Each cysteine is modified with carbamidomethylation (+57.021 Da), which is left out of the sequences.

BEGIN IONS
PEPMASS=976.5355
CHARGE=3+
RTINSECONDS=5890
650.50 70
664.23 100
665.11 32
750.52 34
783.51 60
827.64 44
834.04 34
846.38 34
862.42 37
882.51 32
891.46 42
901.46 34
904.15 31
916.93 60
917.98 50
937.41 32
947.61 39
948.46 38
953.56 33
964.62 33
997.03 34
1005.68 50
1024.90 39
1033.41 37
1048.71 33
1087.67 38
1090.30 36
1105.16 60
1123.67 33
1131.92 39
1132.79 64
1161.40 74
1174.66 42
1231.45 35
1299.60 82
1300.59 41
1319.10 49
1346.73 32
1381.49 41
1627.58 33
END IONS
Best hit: LQDVFNTVGADIIQLPQIVVVGTQSSGK with an M+1 precursor 40%; else LQDVFN[Deamidated]TVGADIIQLPQIVVVGTQSSGK 10%; else LQ[Deamidated]DVFNTVGADIIQLPQIVVVGTQSSGK 5%; else something else 45%
Labelled peaks (first sequence):
ion	m/z
y7	664.23
y7 13C	665.11
y16(2+)	827.64
y9	862.42
y20(2+)	1005.68
b19(2+)	1033.41
b21(2+)	1131.92
y13	1299.60
y13 13C	1300.59
b25(2+)	1319.10

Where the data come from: Enzymatic digestion was performed using trypsin. MS/MS fragmentation: CID. Fragment tolerance: 0.5 m/z.